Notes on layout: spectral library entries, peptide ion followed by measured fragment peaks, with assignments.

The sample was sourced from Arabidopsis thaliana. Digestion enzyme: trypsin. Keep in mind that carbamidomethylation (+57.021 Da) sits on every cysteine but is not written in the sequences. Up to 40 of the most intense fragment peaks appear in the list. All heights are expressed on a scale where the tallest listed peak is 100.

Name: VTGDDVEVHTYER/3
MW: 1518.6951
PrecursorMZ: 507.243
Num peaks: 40
173.128 11 a2
175.118 13 y1
177.101 4
201.123 7 b2
227.102 5
228.134 4
241.081 6
257.652 14
260.087 16
288.202 25
310.103 7
328.113 4
339.129 7
367.124 13
393.216 4
436.144 8
446.240 13
462.226 4
482.151 12
492.239 4
498.226 11
500.159 5
501.236 4 p-H2O+++
514.297 100
568.275 6 y4
629.325 8
660.297 10 y11++
660.797 12 y11++ isotope
680.384 5
686.345 6
705.333 9 y5
710.818 7 y12++
711.321 11 y12++ isotope
726.342 7
773.375 4
782.396 4
787.443 7
804.399 4 y6
884.408 11
933.443 7 y7
Estimated confidence: high

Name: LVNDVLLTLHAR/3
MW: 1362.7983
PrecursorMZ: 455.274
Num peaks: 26
148.695 8
173.127 9
175.117 16 y1
183.512 8
185.164 100 a2
210.025 9
213.158 25 b2
230.076 46 int. ND
236.307 9
287.147 10
329.145 61 int. VND
355.723 12 y6++
383.214 23 y3
412.262 17 y7++
442.226 23 b4
472.845 13
496.301 15 y4
497.296 10
514.102 10
537.305 17
576.328 25 y10++
597.346 55 y5
625.868 11 y11++
710.431 86 y6
823.515 72 y7
923.578 12
Estimated confidence: very high